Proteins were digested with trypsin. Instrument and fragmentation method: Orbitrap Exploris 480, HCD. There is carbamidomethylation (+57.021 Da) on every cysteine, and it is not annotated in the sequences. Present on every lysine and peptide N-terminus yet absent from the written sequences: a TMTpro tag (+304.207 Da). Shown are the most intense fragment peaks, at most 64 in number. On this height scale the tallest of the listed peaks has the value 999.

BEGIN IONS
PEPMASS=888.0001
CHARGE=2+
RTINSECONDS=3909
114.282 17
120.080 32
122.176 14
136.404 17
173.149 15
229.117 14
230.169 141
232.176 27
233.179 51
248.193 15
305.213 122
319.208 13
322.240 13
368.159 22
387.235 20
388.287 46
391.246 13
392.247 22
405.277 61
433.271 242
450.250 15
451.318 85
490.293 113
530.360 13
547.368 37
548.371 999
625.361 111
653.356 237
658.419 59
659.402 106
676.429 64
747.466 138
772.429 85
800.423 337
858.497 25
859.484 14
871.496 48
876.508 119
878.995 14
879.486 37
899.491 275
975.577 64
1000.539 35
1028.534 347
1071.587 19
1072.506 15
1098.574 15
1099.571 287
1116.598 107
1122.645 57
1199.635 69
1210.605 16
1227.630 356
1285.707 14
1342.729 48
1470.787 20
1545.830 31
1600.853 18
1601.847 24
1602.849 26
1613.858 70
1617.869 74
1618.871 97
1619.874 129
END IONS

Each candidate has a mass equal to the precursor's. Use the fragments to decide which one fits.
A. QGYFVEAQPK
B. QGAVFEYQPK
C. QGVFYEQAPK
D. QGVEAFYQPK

Candidate A: QGYFVEAQPK. Number of matched b and y ions: 17 for A, 9 for B, 11 for C and 9 for D.

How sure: confident, 99%
Fragment annotation:
mz,ion
120.080,Imm-F
229.117,internal VE
305.213,intact tag
368.159,internal GYF
405.277,a1
433.271,b1
451.318,y1
490.293,b2
530.360,y2-18
548.371,y2
625.361,a3
653.356,b3
658.419,y3-18
659.402,y3-17
676.429,y3
747.466,y4
772.429,a4
800.423,b4
858.497,y5-18
859.484,y5-17
871.496,a5
876.508,y5
878.995,p-18^2+
879.486,p-17^2+
899.491,b5
975.577,y6
1000.539,a6
1028.534,b6
1099.571,b7
1122.645,y7
1199.635,a8
1210.605,b8-17
1227.630,b8
1285.707,y8
1342.729,y9